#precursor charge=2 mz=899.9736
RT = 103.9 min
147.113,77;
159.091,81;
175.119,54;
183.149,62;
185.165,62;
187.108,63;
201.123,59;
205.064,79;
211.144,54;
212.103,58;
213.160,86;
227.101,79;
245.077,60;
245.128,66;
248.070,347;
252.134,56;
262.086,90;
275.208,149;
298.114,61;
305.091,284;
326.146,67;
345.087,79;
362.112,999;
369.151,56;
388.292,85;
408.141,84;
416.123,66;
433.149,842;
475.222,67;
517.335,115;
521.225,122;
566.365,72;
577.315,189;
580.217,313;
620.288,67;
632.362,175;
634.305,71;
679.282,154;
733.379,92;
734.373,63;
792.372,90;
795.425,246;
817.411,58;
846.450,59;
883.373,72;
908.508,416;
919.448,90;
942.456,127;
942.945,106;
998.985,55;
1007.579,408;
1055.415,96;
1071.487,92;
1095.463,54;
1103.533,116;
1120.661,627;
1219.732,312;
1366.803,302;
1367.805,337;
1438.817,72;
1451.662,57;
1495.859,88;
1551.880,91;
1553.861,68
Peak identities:
b4	362.112
b5	433.149
y9	1120.661
y7	908.508
y8	1007.579
b2	248.070
y11 13C	1367.805
b6	580.217
y10	1219.732
y11	1366.803
b3	305.091
y6	795.425
y5	632.362
b7	679.282
y2	275.208
int(LYDE)	521.225
y4	517.335
y14	1551.880
b8	792.372
int(M(ox)GG)	262.086
int(VL)	213.160
y3	388.292
int(YDE)	408.141
int(M(ox)G)	205.064
y1	147.113
int(VL-CO)	185.165
b4-CH4SO	298.114
int(DE)	245.077
b5-CH4SO	369.151
Match: (carb)-GM(ox)GGAFVLVLYDEIKK, good
Modified residues: carbamylation on the N-terminus and oxidation on M2
Formula: C82H131N19O24S
Stretches of unproven order: G1-M2

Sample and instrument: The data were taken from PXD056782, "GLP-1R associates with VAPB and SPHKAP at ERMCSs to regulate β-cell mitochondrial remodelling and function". Species of origin: Rattus norvegicus. Proteins were cut into peptides with trypsin. MS2 spectra: HCD, acquired on Q Exactive.